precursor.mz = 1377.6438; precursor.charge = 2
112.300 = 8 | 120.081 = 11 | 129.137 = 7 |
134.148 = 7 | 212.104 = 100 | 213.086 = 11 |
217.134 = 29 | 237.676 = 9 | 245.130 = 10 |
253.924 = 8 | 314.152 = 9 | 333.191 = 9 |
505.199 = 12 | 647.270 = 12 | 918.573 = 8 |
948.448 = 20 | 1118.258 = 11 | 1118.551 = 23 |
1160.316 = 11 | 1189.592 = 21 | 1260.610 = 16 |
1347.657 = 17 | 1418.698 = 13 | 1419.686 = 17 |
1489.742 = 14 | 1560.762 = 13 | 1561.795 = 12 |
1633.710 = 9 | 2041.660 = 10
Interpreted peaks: [(333.19, "y3 +TGR"), (948.45, "y10"), (1118.55, "y12 +GL"), (1189.59, "y13 +A"), (1260.61, "y14 +A"), (1347.66, "y15 +S"), (1418.70, "y16 +A"), (1489.74, "y17 +A"), (1560.76, "y18 +A"), (314.15, "b3-18"), (505.20, "int. PDYE"), (647.27, "int. PDYEAA"), (120.08, "imm(F)")]
Possible identities:
#1 SFPNPFPDYEAAASAAGLAAGSAEETGR (good)
Mods: none
Elemental formula: C120H176N32O43
Backbone bonds with an ion: 9 of 27
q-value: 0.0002
From protein: LanC-like protein 2 (Lancl2, Q9JJK2)
Protein positions: 22-49
Organism: Mus musculus
Precursor neutral mass: 2753.273 Da

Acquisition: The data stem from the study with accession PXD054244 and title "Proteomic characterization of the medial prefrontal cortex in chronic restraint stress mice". The sample under study is from Mus musculus. Experimental condition: material: medial prefrontal cortex. Proteins were subjected to digestion with trypsin. Run on Orbitrap Fusion Lumos.